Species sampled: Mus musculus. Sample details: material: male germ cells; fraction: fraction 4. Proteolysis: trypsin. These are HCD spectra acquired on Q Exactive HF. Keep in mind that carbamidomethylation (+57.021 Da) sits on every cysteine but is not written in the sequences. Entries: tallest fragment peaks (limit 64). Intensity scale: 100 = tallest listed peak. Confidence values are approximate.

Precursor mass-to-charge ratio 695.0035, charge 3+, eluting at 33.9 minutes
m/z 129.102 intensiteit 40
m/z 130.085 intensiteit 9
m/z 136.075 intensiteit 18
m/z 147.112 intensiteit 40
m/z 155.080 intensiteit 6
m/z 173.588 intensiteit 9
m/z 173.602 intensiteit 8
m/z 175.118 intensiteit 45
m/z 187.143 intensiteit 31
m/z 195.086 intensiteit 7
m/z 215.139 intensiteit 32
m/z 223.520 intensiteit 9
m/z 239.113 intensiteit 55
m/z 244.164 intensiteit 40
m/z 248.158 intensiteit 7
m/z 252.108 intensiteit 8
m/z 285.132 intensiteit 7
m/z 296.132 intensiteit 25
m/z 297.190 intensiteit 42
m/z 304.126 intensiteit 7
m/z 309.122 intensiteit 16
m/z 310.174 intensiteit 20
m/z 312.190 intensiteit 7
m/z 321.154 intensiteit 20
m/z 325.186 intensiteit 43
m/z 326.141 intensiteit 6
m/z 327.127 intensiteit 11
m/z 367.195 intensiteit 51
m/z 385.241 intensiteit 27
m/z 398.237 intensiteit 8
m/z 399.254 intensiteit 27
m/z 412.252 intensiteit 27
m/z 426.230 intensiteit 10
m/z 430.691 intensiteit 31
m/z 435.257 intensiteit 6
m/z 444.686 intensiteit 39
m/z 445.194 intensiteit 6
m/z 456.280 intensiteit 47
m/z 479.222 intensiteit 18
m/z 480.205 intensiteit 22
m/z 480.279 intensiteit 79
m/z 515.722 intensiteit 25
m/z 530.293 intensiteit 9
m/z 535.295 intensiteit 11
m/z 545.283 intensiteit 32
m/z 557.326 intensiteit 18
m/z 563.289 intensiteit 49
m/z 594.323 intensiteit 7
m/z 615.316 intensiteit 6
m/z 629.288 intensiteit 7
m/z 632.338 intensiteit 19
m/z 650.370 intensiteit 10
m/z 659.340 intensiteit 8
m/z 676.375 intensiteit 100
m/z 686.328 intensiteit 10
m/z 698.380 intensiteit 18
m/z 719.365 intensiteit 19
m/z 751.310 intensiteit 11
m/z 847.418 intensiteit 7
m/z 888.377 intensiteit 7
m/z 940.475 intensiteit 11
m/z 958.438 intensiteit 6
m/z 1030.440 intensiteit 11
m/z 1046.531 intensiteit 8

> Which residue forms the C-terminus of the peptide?
Lysine (K).

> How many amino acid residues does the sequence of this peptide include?
The peptide has 20 residues.

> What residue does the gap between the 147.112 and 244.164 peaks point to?
For a gap of 97.052, the match is proline (P), with residue mass 97.053.

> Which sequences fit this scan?
[Gln->pyro-Glu]-QSPFHGNHAAINQSQAPAPK
Estimated probability: 99%

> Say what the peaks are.
147.112 is y_1 | 244.164 is y_2 | 412.252 is y_4 | 698.380 is y_7 | 940.475 is y_9 | 751.310 is b_7 | 888.377 is b_8 | 444.686 is b_8++ | 480.205 is b_9++ | 1030.440 is b_10 | 515.722 is b_10++ | 629.288 is b_12++ | 129.102 is y_1-H2O | 130.085 is y_1-NH3 | 297.190 is y_3-H2O | 594.323 is y_6-NH3

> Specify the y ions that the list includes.
y1, y2, y4, y7 and y9.

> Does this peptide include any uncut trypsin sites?
No missed sites.

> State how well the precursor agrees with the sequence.
Theoretical m/z = 695.0083, thus error = -6.9 ppm.

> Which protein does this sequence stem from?
Protein FAM117B (Fam117b, Q3U3E2), residues 301 to 320.